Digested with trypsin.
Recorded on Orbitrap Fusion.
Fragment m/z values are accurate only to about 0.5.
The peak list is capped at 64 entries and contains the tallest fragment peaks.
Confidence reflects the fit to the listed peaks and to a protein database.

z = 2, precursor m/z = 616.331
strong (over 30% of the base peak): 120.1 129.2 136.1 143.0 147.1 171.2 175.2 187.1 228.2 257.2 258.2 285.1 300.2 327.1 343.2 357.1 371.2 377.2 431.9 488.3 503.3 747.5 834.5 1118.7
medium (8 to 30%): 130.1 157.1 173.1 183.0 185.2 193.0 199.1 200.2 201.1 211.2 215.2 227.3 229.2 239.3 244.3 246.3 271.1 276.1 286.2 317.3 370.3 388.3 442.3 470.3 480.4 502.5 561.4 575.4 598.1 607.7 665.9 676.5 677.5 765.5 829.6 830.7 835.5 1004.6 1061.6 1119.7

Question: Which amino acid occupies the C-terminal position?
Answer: K, lysine.

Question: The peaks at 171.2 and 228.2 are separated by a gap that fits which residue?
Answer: The gap is 57.0, which matches glycine (G), residue mass 57.0.

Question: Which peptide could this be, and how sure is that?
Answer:
* LGGGLSADALTEK - 0.99

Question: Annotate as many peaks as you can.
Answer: [(147.1, "y1 +K"), (276.1, "y2 +E"), (377.2, "y3 +T"), (561.4, "y5 +AL"), (747.5, "y7 +AD"), (834.5, "y8 +S"), (1004.6, "y10 +GL"), (1061.6, "y11 +G"), (1118.7, "y12 +G"), (171.2, "b2 +LG"), (228.2, "b3 +G"), (285.1, "b4 +G"), (129.2, "y1-H2O"), (143.0, "a2"), (257.2, "a4"), (370.3, "a5"), (835.5, "y8 M+1"), (1119.7, "y12 M+1")]

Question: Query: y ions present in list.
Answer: y1, y2, y3, y5, y7, y8, y10, y11 and y12.

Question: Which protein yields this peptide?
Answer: Pyruvate kinase (pykA, P57404), residues 165 to 177.